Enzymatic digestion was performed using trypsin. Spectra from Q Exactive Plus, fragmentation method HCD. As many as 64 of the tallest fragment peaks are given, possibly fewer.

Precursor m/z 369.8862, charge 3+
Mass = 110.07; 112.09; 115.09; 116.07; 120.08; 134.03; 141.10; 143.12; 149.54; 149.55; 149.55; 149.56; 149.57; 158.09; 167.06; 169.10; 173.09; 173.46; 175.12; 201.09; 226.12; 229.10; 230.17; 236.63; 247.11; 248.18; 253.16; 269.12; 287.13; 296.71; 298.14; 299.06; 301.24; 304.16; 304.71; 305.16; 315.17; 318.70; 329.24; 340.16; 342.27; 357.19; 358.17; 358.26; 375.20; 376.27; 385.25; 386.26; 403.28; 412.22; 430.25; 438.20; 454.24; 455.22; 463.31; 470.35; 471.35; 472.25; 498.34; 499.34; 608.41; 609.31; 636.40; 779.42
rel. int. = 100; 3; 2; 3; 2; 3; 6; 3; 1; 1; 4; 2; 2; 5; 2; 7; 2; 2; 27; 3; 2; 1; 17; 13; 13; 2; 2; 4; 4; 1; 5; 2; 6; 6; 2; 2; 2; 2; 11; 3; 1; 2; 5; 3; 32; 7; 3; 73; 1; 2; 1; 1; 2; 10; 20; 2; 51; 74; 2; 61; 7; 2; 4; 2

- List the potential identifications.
  (+229.16)-VGLHPAER - confident

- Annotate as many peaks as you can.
  110.07 -> immonium H, 112.09 -> immonium R-NH3, 141.10 -> internal-PA-CO, 158.09 -> y1-NH3, 169.10 -> internal-PA, 173.09 -> internal-AE-CO, 175.12 -> y1, 201.09 -> internal-AE, 230.17 -> whole tag, 236.63 -> y4++, 287.13 -> y2-NH3, 298.14 -> internal-PAE, 301.24 -> a1, 304.16 -> y2, 305.16 -> y5++, 318.70 -> b4++, 329.24 -> b1, 357.19 -> y3-H2O, 358.17 -> y3-NH3, 358.26 -> a2, 375.20 -> y3, 386.26 -> b2, 454.24 -> y4-H2O, 455.22 -> y4-NH3, 471.35 -> a3, 472.25 -> y4, 499.34 -> b3, 608.41 -> a4, 609.31 -> y5, 636.40 -> b4, 779.42 -> y7

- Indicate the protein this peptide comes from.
  Acyltransferase-like protein (CTHT_0031150, G0S4J1, Chaetomium thermophilum), residues 611 to 618.

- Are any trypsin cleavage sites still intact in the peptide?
  No.

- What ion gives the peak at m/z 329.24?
  The signal at m/z 329.24 is annotated b1: the first residue (V), charge 1+.

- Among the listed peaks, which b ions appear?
  b1, b2, b3 and b4.